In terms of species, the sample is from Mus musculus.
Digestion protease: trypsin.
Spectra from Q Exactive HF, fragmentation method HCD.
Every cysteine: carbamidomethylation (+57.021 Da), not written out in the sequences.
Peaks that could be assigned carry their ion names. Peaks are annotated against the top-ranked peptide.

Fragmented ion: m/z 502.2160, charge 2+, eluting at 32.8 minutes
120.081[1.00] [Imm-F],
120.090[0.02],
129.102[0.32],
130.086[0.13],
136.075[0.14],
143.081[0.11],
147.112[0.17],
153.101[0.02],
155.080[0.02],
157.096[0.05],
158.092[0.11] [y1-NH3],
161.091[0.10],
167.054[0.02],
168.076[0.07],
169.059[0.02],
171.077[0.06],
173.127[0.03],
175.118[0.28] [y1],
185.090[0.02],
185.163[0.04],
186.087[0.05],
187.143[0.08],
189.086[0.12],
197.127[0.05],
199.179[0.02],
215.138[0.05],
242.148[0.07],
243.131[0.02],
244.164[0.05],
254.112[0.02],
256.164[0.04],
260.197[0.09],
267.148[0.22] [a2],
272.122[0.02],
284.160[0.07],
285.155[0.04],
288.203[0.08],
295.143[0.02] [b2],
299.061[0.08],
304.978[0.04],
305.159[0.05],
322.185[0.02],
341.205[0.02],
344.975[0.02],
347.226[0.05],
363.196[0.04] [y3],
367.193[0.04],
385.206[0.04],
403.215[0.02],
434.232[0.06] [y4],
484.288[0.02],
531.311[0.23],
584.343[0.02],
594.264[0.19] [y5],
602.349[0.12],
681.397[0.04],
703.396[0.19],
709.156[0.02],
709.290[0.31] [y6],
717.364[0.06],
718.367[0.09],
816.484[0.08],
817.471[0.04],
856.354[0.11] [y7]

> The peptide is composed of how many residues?
Residues: 8.

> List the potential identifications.
FFDCASTR [0.99]
Probable second peptide in the scan: STLTAPSSLK, charge 2, m/z 502.78; its peaks: y1 (147.112), b2 (189.086), y2 (260.197), y3 (347.226), b4 (403.215), y5 (531.311), y6 (602.349), y7 (703.396), y8 (816.484)